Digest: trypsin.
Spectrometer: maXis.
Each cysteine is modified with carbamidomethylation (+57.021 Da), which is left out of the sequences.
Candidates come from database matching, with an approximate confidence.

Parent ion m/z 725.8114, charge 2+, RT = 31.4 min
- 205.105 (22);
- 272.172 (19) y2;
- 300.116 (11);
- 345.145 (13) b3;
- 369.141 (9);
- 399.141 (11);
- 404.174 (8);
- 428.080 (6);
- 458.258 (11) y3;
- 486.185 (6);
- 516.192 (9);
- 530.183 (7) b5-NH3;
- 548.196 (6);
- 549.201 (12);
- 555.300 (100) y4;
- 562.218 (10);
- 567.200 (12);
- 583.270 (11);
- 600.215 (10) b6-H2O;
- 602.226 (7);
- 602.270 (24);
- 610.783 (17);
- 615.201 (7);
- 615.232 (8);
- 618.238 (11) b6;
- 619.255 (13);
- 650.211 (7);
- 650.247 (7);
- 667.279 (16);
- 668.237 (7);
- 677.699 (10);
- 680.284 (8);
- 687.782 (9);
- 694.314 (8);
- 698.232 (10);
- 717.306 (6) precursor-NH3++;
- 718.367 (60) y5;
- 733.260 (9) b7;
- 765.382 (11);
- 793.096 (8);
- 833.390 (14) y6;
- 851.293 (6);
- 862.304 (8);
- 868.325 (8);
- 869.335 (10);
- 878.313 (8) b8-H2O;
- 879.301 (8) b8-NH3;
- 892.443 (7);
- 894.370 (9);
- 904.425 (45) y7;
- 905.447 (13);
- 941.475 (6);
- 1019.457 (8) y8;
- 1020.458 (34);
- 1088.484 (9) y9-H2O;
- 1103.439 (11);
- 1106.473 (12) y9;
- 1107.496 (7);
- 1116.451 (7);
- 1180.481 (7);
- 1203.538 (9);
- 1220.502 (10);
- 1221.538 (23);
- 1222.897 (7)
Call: TENSDADYPWPR, probability 99%
Modified residues: none; Monoisotopic mass: 1449.6161 Da; Matched intensity: 42%; Cleavages seen: 8 of 11; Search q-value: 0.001; From protein: Uroplakin-1b (UPK1B, P38573); Residues whose order the peaks leave open: T1-N3, P11-R12